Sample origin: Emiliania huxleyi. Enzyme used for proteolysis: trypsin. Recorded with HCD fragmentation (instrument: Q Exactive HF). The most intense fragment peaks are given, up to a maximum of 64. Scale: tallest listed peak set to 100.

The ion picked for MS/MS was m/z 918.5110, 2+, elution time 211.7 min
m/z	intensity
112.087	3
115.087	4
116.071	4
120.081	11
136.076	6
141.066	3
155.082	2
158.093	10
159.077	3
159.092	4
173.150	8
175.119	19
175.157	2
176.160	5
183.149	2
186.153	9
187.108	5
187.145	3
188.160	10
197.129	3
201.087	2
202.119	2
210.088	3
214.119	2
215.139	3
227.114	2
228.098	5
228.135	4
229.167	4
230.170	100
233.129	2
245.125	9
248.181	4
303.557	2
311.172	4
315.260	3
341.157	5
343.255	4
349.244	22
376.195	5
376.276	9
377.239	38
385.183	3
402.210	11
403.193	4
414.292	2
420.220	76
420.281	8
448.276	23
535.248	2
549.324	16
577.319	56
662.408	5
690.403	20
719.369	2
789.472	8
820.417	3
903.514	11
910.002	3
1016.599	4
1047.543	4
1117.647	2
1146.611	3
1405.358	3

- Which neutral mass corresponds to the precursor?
  Neutral mass: 1835.007 Da; formula: (m/z − 1.00728) × 2.

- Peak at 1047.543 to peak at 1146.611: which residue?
  A difference of 99.068 is observed; it matches valine (V), residue mass 99.068.

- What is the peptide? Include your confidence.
  [TMT6plex]-FAEIVNLTLADGTSR [firm, 99%]

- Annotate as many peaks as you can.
  230.170 (cleaved tag), 420.220 (y4), 577.319 (b3), 377.239 (b1), 448.276 (b2), 349.244 (a1), 690.403 (b4), 175.119 (y1), 549.324 (a3), 120.081 (immonium F), 402.210 (y4-H2O), 903.514 (b6), 158.093 (y1-NH3), 245.125 (y2-NH3), 420.281 (a2), 789.472 (b5), 662.408 (a4), 1016.599 (b7), 228.135 (NL internal), 403.193 (y4-NH3), 1047.543 (y10), 187.145 (LT-CO internal), 112.087 (immonium R-NH3), 215.139 (LT internal), 1146.611 (y11), 159.077 (GT internal), 197.129 (LT-H2O internal), 820.417 (y8), 141.066 (GT-H2O internal), 910.002 (parent-NH3(2+)), 214.119 (VN internal), 201.087 (AE internal), 1117.647 (b8), 719.369 (y7), 535.248 (y5)

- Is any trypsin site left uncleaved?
  Zero.

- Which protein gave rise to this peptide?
  Vacuolar proton pump subunit B (ATPVB, R1ESF0), residues 42 to 56.

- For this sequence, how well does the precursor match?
  The error is +4.5 ppm, given a calculated m/z of 918.5069.

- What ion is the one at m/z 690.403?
  At m/z 690.403: b4, corresponding to the first 4 residues (FAEI), charge 1+.